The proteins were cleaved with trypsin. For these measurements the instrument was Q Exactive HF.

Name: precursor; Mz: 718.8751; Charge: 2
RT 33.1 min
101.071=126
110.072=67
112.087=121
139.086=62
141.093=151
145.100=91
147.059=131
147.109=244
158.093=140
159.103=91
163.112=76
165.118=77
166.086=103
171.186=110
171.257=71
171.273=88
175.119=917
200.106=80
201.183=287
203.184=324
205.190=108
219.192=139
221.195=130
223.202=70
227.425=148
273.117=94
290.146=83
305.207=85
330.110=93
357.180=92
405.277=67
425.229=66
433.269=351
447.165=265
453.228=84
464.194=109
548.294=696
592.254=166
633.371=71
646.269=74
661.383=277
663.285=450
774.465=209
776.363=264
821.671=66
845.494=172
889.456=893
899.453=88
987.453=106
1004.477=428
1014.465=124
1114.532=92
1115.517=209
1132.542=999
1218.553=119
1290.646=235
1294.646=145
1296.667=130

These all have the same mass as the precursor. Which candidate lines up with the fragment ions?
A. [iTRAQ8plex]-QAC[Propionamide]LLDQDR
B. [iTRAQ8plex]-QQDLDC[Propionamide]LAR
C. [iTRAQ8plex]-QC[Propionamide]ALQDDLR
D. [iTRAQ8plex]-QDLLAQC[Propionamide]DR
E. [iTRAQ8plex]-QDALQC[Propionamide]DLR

D
Matching b and y ions: 4 for A, 3 for B, 3 for C, 13 for D and 5 for E.

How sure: 90%
Annotation: 101.07 (immonium Q); 112.09 (immonium R-NH3); 158.09 (y1-NH3); 175.12 (y1); 273.12 (y2-NH3); 290.15 (y2); 405.28 (a1); 433.27 (b1); 447.17 (y3-NH3); 464.19 (y3); 548.29 (b2); 592.25 (y4); 646.27 (y5-NH3); 661.38 (b3); 663.29 (y5); 774.47 (b4); 776.36 (y6); 845.49 (b5); 889.46 (y7); 987.45 (y8-NH3); 1004.48 (y8)